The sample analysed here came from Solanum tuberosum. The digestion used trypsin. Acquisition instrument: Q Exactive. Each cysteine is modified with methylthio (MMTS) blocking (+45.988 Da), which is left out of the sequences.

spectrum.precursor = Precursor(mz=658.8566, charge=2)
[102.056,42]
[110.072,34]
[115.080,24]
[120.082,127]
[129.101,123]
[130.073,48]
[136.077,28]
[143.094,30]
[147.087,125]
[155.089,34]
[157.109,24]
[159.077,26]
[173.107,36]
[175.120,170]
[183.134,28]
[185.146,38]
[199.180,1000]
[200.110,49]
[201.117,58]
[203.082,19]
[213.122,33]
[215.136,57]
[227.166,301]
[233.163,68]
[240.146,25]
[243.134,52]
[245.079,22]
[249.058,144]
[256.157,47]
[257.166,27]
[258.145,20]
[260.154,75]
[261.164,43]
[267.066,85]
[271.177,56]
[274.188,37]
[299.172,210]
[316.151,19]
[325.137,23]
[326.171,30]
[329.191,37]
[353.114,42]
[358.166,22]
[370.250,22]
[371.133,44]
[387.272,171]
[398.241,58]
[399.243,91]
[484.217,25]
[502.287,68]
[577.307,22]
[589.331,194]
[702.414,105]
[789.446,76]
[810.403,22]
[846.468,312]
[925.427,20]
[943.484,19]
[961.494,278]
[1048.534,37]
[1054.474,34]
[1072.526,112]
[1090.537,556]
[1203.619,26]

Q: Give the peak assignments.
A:
175.120,y1 +R
274.188,y2 +V
387.272,y3 +L
589.331,y5 +SD
702.414,y6 +L
789.446,y7 +S
846.468,y8 +G
961.494,y9 +D
1090.537,y10 +E
1203.619,y11 +I
157.109,y1-H2O
943.484,y9-H2O
1072.526,y10-H2O
199.180,a2
243.134,internal IE
245.079,internal ED
258.145,internal GSL
316.151,internal LSD
102.056,imm E

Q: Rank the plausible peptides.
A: LIEDGSLSDLVR (very strong)

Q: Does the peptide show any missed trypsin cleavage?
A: None were missed.